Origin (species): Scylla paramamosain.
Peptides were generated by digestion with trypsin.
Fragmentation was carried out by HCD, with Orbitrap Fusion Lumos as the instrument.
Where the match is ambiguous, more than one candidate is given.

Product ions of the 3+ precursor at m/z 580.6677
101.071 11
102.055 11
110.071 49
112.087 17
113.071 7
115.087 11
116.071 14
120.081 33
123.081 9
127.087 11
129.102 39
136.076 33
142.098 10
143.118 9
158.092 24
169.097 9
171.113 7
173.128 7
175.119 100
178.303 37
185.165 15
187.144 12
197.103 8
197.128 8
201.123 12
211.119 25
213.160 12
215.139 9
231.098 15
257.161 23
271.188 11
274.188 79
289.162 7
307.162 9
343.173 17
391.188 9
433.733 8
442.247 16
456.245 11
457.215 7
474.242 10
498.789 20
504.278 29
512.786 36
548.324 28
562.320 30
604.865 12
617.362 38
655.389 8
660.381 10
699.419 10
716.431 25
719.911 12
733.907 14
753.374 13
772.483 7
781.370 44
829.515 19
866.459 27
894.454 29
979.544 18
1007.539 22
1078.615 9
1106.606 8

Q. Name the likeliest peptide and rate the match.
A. ARDNRQGLLVITEVR
Match confidence: confident

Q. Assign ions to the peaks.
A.
* 175.119 = y1
* 274.188 = y2
* 781.370 = b7-NH3
* 617.362 = y5
* 512.786 = b9(2+)
* 562.320 = b10(2+)
* 504.278 = y4
* 894.454 = b8-NH3
* 211.119 = b2-NH3
* 716.431 = y6
* 158.092 = y1-NH3
* 257.161 = y2-NH3
* 1007.539 = b9-NH3
* 829.515 = y7
* 343.173 = b3
* 112.087 = imm(R-NH3)
* 185.165 = LV-CO internal
* 231.098 = TE internal
* 733.907 = b13(2+)
* 187.144 = IT-CO internal
* 213.160 = LV internal
* 456.245 = b8(2+)
* 101.071 = imm(Q)
* 102.055 = imm(E)
* 660.381 = b12-H2O(2+)
* 699.419 = y12(2+)
* 391.188 = b7-NH3(2+)
* 215.139 = IT internal
* 307.162 = b5(2+)
* 143.118 = GL-CO internal
* 1106.606 = b10-NH3
* 197.128 = IT-H2O internal
* 171.113 = GL internal
* 457.215 = b4